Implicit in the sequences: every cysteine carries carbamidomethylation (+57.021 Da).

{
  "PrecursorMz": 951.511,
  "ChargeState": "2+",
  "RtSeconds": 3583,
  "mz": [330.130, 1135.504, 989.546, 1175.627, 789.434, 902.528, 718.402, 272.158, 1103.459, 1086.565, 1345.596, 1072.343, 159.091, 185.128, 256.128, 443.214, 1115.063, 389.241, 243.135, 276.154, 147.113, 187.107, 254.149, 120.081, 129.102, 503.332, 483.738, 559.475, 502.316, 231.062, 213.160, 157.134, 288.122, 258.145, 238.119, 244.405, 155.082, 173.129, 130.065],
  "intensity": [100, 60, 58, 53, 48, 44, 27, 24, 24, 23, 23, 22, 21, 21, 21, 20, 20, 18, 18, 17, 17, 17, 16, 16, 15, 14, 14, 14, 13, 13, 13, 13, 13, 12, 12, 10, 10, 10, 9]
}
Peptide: VLPGTCVWSIASELIEK, 0.99
Explained intensity: 47%
From protein: Myeloid differentiation primary response protein MyD88 (MYD88, Q99836)
Location: 198-214
Organism: Homo sapiens
Measured neutral mass: 1901.007 Da
Peak assignments:
* 147.113 = y1
* 276.154 = y2
* 389.241 = y3
* 502.316 = y4
* 718.402 = y6
* 789.434 = y7
* 902.528 = y8
* 989.546 = y9
* 1175.627 = y10
* 213.160 = b2
* 129.102 = y1-H2O
* 258.145 = y2-H2O
* 238.119 = int. PGT-H2O
* 254.149 = int. SIA-H2O
* 256.128 = int. PGT
* 272.158 = int. SIA
* 159.091 = imm. W

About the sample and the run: The sample is from Homo sapiens. The fragments were produced by HCD.